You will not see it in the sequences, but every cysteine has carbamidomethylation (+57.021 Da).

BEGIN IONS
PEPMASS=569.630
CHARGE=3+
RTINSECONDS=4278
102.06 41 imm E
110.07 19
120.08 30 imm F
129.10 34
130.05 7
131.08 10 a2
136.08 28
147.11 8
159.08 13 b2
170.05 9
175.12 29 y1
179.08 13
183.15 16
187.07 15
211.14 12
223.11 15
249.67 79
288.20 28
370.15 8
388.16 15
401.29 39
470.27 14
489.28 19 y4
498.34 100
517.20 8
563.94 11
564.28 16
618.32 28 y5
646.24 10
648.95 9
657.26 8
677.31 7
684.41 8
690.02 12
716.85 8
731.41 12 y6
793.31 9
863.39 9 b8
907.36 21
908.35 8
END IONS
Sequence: SAFNEKDALLETVNR
Probability correct: 0.90
Alternatives: none in contention
Modified residues: none
Molecular formula: C73H119N21O26
Share of listed intensity explained: 24%
Bonds covered: 6 of 14
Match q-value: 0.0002
Organism: Mus musculus

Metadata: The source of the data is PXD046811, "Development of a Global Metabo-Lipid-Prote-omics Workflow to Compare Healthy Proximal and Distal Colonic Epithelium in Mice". The biological material was derived from Mus musculus. Sample details: genotype: wild type; health: healthy. Enzyme used for proteolysis: trypsin. Instrument = Q Exactive HF-X; fragmentation = HCD.